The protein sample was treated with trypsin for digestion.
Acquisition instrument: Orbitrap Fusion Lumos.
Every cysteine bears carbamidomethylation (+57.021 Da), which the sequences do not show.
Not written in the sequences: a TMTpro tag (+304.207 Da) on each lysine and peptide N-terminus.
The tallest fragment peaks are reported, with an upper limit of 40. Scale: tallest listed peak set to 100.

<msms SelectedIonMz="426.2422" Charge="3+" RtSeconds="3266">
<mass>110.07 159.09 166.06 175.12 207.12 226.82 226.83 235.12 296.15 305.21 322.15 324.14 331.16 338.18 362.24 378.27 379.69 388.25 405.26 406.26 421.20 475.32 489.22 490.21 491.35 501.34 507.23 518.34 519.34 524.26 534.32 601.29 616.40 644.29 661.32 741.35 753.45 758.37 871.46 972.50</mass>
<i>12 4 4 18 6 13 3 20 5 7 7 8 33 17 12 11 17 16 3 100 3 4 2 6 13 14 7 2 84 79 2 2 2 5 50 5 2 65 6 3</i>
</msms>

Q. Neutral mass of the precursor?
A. Neutral mass = 3 × (m/z − 1.00728) = 1275.705 Da.

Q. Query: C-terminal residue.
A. R, arginine.

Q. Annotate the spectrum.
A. y1 +R (175.12) | y2 +Y (338.18) | y3 +W (524.26) | y4 +H (661.32) | y4^2+ (331.16) | y5 +P (758.37) | y5^2+ (379.69) | y6 +I (871.46) | b1 +T (406.26) | b2 +I (519.34) | b3 +P (616.40) | b4 +H (753.45) | y3-NH3 (507.23) | y4-NH3 (644.29) | y5-NH3 (741.35) | b2-H2O (501.34) | a1 (378.27) | a2 (491.35) | internal PH-CO (207.12) | internal PH (235.12) | internal HW-CO (296.15) | internal HW (324.14) | internal PHW (421.20) | imm. H (110.07) | imm. W (159.09) | whole tag (305.21)

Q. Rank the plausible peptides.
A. TIPHWYR
Confidence in the match: very high, 99%

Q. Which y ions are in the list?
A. y1, y2, y3, y4, y5 and y6.

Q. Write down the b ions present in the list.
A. b1, b2, b3 and b4.

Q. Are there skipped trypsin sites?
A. Count: 0.